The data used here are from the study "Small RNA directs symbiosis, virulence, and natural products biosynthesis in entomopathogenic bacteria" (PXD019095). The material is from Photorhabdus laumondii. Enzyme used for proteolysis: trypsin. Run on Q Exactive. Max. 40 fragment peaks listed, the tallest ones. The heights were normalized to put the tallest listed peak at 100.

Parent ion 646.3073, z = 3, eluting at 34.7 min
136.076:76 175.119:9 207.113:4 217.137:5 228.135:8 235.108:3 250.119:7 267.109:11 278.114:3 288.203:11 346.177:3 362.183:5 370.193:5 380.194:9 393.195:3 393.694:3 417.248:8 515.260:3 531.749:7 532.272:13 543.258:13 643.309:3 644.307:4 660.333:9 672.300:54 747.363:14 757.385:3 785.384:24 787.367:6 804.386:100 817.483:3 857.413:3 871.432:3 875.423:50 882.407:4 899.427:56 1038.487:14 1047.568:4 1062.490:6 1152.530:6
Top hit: HELYEINYAGSQDEIR [near certain, 99%]
Formula: C84H125N23O30; Mass error: +2.0 ppm; Intensity explained: 96%; Protein match: 4-hydroxyphenylacetate 3-monooxygenase, oxygenase component (hpaB, A0A6L9JNE8); Order taken from the database: H1-E2
Fragment annotation: 136.076 imm Y, 175.119 y1, 207.113 internal YA-CO, 228.135 internal IN, 235.108 internal YA, 250.119 internal NY-CO, 267.109 b2, 278.114 internal NY, 288.203 y2, 362.183 b3-H2O, 380.194 b3, 393.195 b6++, 393.694 y7-H2O++, 417.248 y3, 515.260 a4, 531.749 b8++, 532.272 y4, 543.258 b4, 643.309 y5-NH3, 644.307 a5, 660.333 y5, 672.300 b5, 747.363 y6, 757.385 a6, 785.384 b6, 787.367 y7-NH3, 804.386 y7, 857.413 y8-H2O, 871.432 a7, 875.423 y8, 882.407 b7-NH3, 899.427 b7, 1038.487 y9, 1062.490 b8, 1152.530 y10